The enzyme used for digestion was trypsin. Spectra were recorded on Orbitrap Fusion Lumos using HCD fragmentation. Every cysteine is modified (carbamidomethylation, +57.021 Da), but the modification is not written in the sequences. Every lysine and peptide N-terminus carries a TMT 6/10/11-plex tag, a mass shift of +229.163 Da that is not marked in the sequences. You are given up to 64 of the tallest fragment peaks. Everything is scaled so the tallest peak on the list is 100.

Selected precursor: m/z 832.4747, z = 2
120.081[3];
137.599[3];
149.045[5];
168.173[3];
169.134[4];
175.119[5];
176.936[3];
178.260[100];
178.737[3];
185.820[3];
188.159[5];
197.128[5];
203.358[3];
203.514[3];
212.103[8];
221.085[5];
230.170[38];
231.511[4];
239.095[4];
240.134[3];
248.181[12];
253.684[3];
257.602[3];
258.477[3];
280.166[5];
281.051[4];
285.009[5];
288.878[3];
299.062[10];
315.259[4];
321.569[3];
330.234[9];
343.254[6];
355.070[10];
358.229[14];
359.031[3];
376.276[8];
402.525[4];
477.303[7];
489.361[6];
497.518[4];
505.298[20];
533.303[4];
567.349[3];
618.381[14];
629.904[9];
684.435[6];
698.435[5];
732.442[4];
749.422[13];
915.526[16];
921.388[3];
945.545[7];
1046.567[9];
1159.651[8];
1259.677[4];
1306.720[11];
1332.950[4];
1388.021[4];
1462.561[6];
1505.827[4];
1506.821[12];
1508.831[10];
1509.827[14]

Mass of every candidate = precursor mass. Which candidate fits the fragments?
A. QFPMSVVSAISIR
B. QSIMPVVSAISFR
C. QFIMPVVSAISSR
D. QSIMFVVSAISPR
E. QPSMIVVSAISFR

It is C, QFIMPVVSAISSR. Looking at matched b and y ions, we get 5 for A, 3 for B, 11 for C, 3 for D and 3 for E.

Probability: 99%
Fragment matches: {"120.081": "immonium F", "175.119": "y1+", "230.170": "intact tag", "330.234": "a1+", "358.229": "b1+", "477.303": "a2+", "505.298": "b2+", "533.303": "y5+", "567.349": "PVVSAI internal", "618.381": "b3+", "749.422": "b4+", "915.526": "y9+", "945.545": "b6+", "1046.567": "y10+", "1159.651": "y11+", "1306.720": "y12+"}